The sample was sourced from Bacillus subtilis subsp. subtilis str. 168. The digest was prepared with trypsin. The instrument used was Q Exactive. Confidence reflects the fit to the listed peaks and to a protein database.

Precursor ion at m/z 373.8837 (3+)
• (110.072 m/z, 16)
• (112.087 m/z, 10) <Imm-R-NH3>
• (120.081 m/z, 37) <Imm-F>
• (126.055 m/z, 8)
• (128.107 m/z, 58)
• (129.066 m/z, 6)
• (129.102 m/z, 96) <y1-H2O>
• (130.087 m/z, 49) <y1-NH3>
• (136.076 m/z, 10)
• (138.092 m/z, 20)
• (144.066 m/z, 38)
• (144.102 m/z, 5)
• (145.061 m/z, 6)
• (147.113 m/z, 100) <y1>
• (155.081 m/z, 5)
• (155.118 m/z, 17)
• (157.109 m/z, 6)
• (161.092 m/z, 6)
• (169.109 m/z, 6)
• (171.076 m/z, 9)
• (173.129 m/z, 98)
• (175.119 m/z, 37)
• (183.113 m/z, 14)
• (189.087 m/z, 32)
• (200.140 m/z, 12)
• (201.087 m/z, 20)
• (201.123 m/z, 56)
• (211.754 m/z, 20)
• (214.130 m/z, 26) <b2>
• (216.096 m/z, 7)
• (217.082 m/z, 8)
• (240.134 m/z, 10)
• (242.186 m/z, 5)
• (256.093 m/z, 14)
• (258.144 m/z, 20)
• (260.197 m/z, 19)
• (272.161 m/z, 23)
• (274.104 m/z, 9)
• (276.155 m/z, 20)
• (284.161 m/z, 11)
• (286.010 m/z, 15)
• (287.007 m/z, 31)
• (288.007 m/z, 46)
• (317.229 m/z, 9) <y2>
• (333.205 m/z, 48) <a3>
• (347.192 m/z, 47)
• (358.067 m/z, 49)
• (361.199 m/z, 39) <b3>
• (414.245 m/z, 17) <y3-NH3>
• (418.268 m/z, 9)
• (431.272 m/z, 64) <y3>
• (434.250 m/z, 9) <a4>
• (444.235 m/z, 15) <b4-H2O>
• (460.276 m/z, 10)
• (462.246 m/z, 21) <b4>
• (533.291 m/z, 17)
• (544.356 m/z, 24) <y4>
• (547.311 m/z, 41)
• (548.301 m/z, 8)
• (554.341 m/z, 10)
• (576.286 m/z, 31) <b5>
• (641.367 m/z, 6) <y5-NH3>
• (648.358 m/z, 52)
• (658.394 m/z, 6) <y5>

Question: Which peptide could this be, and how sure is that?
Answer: {"RGFTNINR(+14.02)K": "90%"}

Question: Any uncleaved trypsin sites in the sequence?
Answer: No cut occurred after R1, so the count is 1.

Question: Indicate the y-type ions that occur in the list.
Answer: y1, y2, y3, y4 and y5.

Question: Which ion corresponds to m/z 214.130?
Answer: mz=214.130; ion=b2; description=the first 2 residues (RG), charge 1+

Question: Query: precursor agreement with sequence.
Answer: Error -1.4 ppm vs. calculated m/z 373.8842.